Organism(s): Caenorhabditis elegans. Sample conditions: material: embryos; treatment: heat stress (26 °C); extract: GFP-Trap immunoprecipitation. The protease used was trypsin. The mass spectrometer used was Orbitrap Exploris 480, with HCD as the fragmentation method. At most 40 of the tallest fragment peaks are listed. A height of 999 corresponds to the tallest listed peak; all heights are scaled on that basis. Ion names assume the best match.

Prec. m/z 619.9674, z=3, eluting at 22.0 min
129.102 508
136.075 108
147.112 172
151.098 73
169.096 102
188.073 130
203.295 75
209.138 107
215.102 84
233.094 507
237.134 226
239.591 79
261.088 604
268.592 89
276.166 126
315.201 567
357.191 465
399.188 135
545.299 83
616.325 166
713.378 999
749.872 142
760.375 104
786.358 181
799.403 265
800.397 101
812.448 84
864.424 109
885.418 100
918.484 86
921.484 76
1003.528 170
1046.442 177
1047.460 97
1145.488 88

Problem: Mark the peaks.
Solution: y1-H2O (129.102), y1 (147.112), PA internal (169.096), VD internal (215.102), a2 (233.094), b2 (261.088), y3 (315.201), y7²⁺ (357.191), PATE internal (399.188), y5 (545.299), y6 (616.325), y7 (713.378), y14²⁺ (749.872), y15²⁺ (799.403), y8 (812.448), b9 (1046.442)

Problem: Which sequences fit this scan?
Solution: MEVDEAKQDVPATEPAK, 99%

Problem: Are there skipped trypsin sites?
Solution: The missed-cleavage count is 1, with no cut after K7.